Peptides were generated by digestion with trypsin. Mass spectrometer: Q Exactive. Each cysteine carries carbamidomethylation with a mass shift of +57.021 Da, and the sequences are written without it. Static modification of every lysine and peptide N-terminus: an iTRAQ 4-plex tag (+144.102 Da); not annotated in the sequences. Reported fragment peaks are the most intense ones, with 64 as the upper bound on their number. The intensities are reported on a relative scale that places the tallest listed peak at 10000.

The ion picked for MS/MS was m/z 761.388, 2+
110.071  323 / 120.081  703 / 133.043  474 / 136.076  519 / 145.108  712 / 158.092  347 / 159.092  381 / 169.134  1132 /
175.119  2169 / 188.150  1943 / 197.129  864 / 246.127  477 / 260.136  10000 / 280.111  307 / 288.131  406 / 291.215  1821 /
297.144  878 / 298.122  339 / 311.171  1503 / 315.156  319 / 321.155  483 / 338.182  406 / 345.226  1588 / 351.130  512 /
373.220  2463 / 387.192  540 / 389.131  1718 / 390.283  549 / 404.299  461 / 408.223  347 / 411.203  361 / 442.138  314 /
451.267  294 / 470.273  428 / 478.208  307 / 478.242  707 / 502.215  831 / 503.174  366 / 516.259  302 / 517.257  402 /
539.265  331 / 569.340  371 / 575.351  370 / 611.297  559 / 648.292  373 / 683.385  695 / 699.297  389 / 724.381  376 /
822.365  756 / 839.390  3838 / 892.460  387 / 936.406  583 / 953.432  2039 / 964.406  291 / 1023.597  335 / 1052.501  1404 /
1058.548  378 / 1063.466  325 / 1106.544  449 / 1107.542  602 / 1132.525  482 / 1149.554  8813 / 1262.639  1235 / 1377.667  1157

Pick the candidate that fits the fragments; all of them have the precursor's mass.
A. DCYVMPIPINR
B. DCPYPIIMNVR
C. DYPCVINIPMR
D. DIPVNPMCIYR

D - DIPVNPMCIYR.

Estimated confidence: 99%
Fragment matches:
| m/z | ion |
|---|---|
| 260.136 | b1 |
| 1149.554 | y9 |
| 839.390 | y6 |
| 373.220 | b2 |
| 175.119 | y1 |
| 953.432 | y7 |
| 389.131 | PMC internal |
| 345.226 | a2 |
| 311.171 | PVN internal |
| 1052.501 | y8 |
| 1262.639 | y10 |
| 169.134 | PV-CO internal |
| 197.129 | PV internal |
| 502.215 | PMCI internal |
| 822.365 | y6-NH3 |
| 145.108 | whole tag |
| 683.385 | b5 |
| 936.406 | y7-NH3 |
| 611.297 | y4 |
| 136.076 | Y immonium |
| 321.155 | y2-NH3 |
| 1132.525 | y9-NH3 |
| 133.043 | C(cam) immonium |
| 470.273 | b3 |
| 338.182 | y2 |
| 699.297 | PVNPMC internal |
| 569.340 | b4 |
| 503.174 | NPMC internal |
| 158.092 | y1-NH3 |
| 408.223 | PVNP internal |
| 539.265 | PVNPM internal |
| 451.267 | y3 |